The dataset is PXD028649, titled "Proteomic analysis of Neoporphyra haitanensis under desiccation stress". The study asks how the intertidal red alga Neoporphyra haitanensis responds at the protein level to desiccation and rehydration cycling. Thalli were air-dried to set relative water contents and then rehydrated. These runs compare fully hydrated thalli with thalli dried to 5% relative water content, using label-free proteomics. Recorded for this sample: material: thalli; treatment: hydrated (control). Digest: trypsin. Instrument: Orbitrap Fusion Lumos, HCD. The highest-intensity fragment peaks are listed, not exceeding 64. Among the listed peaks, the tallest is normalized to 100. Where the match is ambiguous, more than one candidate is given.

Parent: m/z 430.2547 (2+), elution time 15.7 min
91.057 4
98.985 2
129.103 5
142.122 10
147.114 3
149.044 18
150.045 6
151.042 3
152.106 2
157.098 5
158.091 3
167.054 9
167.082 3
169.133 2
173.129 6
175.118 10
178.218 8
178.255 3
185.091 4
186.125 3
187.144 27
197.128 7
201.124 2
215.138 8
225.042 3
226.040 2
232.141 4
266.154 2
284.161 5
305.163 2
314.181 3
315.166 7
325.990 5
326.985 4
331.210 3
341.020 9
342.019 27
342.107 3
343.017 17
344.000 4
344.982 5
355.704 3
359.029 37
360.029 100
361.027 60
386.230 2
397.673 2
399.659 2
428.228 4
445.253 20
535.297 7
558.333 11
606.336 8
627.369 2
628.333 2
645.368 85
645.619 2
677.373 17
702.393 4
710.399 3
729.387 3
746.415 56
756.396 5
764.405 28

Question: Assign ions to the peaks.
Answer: 175.118 y1 +R; 232.141 y2 +G; 331.210 y3 +V; 445.253 y4 +N; 558.333 y5 +I; 645.368 y6 +S; 746.415 y7 +T; 215.138 b2 +IT; 158.091 y1-NH3; 314.181 y3-NH3; 428.228 y4-NH3; 628.333 y6-NH3; 729.387 y7-NH3; 197.128 b2-H2O; 284.161 b3-H2O; 187.144 a2; 315.166 internal SIN

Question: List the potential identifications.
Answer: ITSINVGR (99%)

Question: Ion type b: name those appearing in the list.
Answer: b2.

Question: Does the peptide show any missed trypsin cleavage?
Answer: Missed sites: 0.

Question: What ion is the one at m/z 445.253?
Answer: m/z 445.253 is y4: the last 4 residues (NVGR), charge 1+.